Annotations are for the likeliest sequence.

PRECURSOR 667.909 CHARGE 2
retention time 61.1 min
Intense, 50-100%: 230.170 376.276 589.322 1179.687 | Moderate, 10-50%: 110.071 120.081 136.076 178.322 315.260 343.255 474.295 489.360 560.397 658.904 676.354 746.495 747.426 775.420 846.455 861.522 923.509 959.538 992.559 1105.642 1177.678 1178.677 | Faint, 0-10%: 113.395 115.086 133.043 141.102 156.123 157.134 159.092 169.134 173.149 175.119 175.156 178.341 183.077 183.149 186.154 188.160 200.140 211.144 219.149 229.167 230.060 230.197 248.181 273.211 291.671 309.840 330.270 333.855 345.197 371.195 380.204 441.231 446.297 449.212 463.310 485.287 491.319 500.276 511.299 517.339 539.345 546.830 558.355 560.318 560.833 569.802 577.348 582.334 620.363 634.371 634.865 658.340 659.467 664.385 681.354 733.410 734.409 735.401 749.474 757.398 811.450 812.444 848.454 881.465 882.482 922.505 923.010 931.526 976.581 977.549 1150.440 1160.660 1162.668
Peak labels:
m/z 376.276: y1 +K[+229.1629]
m/z 489.360: y2 +L
m/z 560.397: y3 +A
m/z 659.467: y4 +V
m/z 746.495: y5 +S
m/z 861.522: y6 +D
m/z 992.559: y7 +M
m/z 343.255: b1 +[+229.1629]-L
m/z 474.295: b2 +M
m/z 589.322: b3 +D
m/z 676.354: b4 +S
m/z 775.420: b5 +V
m/z 846.455: b6 +A
m/z 959.538: b7 +L
m/z 658.340: b4-18
m/z 315.260: a1
m/z 446.297: a2
m/z 747.426: a5
m/z 658.904: prec-18(2+)
m/z 230.170: tag ion
Top hit: [+229.1629]-LMDSVALK[+229.1629] (0.99)
Modified residues: a TMT 6/10/11-plex tag on the N-terminus and a TMT 6/10/11-plex tag on K8
Elemental formula: C54[13C]8H109N11[15N]2O16S
Explained intensity: 54%
Bonds covered: 7 of 7
Protein: CXXC motif containing zinc binding protein (CZIB, Q9NWV4)
Residues: 48-55
Neutral mass: 1333.803 Da

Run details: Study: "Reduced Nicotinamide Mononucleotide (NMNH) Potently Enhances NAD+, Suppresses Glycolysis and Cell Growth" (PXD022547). Taxon: Homo sapiens. Proteins were subjected to digestion with trypsin. Acquired on Orbitrap Fusion Lumos with HCD.